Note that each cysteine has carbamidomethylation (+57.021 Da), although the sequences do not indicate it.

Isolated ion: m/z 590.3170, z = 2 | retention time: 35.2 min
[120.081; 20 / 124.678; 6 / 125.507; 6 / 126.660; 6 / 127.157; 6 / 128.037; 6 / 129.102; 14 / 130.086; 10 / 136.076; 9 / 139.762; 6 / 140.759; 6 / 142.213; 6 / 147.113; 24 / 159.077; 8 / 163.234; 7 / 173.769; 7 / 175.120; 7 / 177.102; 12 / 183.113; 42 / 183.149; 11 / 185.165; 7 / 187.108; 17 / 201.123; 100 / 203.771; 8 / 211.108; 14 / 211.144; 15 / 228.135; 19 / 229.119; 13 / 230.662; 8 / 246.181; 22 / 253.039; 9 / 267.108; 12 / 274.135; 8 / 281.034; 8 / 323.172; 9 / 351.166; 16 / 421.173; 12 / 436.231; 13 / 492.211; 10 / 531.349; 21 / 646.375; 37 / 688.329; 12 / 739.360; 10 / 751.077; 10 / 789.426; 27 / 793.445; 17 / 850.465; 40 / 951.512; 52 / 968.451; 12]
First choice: EVTGFDATIVK
Certainty: 99%
PTMs: none | Molecular formula: C53H86N12O18 | Precursor error: +1.0 ppm | Stretches of unproven order: E1-V2, A7-I9
What each peak is:
147.113  y1
246.181  y2
531.349  y5
646.375  y6
793.445  y7
850.465  y8
951.512  y9
229.119  b2
129.102  y1-H2O
130.086  y1-NH3
211.108  b2-H2O
201.123  a2
159.077  int. TG
421.173  int. TGFD
120.081  imm. F

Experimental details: The proteins underwent trypsin digestion. Instrument | Orbitrap Fusion.